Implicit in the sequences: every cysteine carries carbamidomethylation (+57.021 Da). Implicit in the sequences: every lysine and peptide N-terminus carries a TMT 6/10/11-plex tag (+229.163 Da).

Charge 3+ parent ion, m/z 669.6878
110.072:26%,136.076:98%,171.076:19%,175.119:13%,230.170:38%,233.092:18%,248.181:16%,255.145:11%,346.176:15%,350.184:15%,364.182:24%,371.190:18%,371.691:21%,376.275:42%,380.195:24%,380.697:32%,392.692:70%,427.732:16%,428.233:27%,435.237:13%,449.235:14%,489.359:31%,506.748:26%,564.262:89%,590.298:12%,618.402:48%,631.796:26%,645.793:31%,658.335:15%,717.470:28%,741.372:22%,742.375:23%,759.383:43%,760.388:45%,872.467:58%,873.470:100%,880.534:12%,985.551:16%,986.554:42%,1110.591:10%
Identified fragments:
- y1, 376.275
- y2, 489.359
- y3, 618.402
- y4, 717.470
- y5, 880.534
- y7, 1110.591
- b4, 590.298
- b5++, 364.182
- b6++, 392.692
- b7++, 449.235
- b8++, 506.748
- b9++, 564.262
- b10++, 645.793
- imm H, 110.072
- imm Y, 136.076
- tag ion, 230.170
Proposed peptides:
* EGSSHGIDDYVELK, probability 99%
Mods: only the fixed ones; Elemental formula: C82[13C]8H141N19[15N]2O30; Monoisotopic mass: 2006.0362 Da; Precursor error: +2.7 ppm; Bonds covered: 10 of 13; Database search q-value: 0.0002; Measured neutral mass: 2006.042 Da

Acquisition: The analysed material came from Oceanidesulfovibrio marinus. The peptides come from proteins digested with trypsin. The spectra come from Q Exactive Plus, and fragmentation was by HCD.